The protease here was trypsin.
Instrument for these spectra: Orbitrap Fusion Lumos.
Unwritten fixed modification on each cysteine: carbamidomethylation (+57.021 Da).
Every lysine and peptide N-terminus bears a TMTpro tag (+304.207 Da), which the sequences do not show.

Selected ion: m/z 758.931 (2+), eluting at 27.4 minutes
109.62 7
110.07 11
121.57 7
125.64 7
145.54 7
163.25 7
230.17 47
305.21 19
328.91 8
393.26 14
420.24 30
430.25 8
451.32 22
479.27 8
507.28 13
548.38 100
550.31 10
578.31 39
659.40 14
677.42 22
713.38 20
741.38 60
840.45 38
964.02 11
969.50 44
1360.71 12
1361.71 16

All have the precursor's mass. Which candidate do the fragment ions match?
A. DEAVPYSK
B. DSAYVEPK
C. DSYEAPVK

Choice B, DSAYVEPK. Series b and y, matched ions: 2 for A, 9 for B and 3 for C.

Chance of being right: 0.99
Interpreted peaks: y2 548.38; b4 741.38; b6 969.50; b3 578.31; b5 840.45; b1 420.24; y3 677.42; y1 451.32; a4 713.38; cleaved tag 305.21; y3-H2O 659.40; b2 507.28; a3 550.31; a2 479.27